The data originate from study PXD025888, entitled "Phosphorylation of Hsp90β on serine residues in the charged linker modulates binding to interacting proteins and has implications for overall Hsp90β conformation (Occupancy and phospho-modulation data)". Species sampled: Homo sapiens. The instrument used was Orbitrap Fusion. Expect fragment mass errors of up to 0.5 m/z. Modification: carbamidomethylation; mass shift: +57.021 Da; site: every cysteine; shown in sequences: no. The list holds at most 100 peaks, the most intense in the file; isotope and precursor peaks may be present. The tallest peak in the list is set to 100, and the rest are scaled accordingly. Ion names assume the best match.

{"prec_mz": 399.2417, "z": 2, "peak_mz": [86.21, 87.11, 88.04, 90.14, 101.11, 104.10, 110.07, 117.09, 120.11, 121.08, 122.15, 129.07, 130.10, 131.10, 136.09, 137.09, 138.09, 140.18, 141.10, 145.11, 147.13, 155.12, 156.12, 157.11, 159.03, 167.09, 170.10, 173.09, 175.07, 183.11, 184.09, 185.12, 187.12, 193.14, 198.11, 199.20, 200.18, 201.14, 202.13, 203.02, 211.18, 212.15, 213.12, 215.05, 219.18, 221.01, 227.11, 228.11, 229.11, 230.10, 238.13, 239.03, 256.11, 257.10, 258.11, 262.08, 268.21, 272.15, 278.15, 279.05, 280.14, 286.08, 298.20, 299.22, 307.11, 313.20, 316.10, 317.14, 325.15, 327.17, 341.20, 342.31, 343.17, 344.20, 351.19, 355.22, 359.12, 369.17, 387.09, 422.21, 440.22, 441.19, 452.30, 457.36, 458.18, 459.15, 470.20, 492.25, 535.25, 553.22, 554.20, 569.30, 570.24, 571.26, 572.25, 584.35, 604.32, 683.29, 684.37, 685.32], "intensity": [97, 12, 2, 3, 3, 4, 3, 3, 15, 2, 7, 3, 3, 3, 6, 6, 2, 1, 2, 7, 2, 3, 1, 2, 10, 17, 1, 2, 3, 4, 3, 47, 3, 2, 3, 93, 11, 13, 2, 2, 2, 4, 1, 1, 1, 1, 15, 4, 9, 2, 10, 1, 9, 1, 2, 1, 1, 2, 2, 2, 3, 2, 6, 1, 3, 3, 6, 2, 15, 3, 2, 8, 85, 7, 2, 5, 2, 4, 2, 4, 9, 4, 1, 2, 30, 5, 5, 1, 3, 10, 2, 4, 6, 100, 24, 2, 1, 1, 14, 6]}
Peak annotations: y5 571.26; a2 199.20; y3 343.17; y1 185.12; y4 458.18; y5 iso1 572.25; y1-18 167.09; y3-18 325.15; b2 227.11; y6 684.37; y2-18 238.13; y5-18 553.22; y2 256.11; y4-18 440.22; y6 iso1 685.32; y4 iso1 459.15
Candidates:
- LILDSAR(+10)	99%
Precursor error: +0.8 ppm | Share of listed intensity explained: 56% | Bond coverage: 6 of 6 | Species: Homo sapiens | Order taken from the database: none